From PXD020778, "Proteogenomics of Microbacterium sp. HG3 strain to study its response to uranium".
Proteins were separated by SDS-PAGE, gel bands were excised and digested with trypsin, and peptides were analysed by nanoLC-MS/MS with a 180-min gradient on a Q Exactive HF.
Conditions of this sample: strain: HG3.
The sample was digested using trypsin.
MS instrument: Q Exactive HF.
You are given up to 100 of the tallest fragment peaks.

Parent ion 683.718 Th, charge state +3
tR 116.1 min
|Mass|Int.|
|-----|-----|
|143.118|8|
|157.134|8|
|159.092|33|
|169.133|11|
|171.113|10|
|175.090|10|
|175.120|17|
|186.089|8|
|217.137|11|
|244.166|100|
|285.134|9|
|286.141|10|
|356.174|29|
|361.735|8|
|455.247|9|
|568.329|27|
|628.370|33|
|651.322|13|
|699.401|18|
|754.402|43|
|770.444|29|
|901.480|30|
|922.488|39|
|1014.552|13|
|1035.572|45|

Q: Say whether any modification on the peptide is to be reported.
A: The answer is no.

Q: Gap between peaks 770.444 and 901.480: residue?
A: A difference of 131.036 is observed; it matches methionine (M), residue mass 131.040.

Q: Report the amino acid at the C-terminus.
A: K, lysine.

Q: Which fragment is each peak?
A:
| m/z | ion |
|---|---|
| 244.166 | y(2) |
| 628.370 | y(6) |
| 699.401 | y(7) |
| 770.444 | y(8) |
| 901.480 | y(9) |
| 1014.552 | y(10) |
| 285.134 | b(2) |
| 356.174 | b(3) |
| 455.247 | b(4) |
| 568.329 | b(5) |
| 754.402 | b(6) |
| 922.488 | b(8) |
| 1035.572 | b(9) |
| 143.118 | internal AV-CO |
| 171.113 | internal AV |
| 286.141 | internal GLD |
| 159.092 | imm(W) |

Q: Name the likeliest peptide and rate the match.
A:
- FHAVIWPALLMAAGLDVPK (99%)